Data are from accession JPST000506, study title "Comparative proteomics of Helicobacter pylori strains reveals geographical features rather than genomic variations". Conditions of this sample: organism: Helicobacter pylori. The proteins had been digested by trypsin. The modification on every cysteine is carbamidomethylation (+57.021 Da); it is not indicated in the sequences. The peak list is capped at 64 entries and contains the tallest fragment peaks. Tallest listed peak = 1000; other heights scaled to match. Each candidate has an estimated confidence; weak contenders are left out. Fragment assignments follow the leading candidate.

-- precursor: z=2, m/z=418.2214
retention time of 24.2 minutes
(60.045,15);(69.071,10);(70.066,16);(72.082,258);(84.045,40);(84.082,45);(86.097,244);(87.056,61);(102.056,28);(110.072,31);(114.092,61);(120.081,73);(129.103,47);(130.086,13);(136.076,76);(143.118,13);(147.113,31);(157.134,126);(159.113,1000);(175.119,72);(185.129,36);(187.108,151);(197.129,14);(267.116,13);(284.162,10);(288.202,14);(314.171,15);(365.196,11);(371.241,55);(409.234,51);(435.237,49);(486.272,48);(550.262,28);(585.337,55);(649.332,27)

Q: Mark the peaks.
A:
m/z 60.045: a(1)
m/z 72.082: imm. V
m/z 86.097: imm. L/I
m/z 159.113: a(2)
m/z 175.119: y(1)
m/z 187.108: b(2)
m/z 288.202: y(2)
m/z 314.171: VVD internal
m/z 371.241: y(3)-CH4SO
m/z 435.237: y(3)
m/z 550.262: y(4)
m/z 585.337: y(5)-CH4SO
m/z 649.332: y(5)

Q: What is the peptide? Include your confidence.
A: SVVDM[+15.9949]IR (0.99)

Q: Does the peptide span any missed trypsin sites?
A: Zero.